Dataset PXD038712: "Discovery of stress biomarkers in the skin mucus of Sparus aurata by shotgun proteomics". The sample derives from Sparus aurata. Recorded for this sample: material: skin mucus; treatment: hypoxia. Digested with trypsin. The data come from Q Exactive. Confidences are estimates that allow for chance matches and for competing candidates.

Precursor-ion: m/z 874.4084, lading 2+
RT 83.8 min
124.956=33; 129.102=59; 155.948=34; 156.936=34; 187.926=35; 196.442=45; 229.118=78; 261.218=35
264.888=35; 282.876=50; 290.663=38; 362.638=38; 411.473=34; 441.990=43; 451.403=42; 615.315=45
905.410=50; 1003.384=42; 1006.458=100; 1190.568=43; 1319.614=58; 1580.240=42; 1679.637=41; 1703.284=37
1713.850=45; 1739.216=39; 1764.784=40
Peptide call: IDEAEALTEEELEEK 90%
PTMs: none
Formula: C73H118N16O33
Theoretical neutral mass: 1746.8047 Da
Explained intensity: 32%
Bond coverage: 5 of 14
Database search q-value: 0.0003
Protein: SNF2 related chromatin remodeling ATPase 5 (SMARCA1, A0A671UXN3)
Location: 807-821
Organism: Sparus aurata
Precursor neutral mass: 1746.802 Da
Order not fixed by the main ion series: I1-D2, E3-A4, A6-L7, E9-K15
Fragment assignments: y7 = 905.41, y8 +T = 1006.46, y10 +AL = 1190.57, y11 +E = 1319.61, b2 +ID = 229.12, y1-H2O = 129.10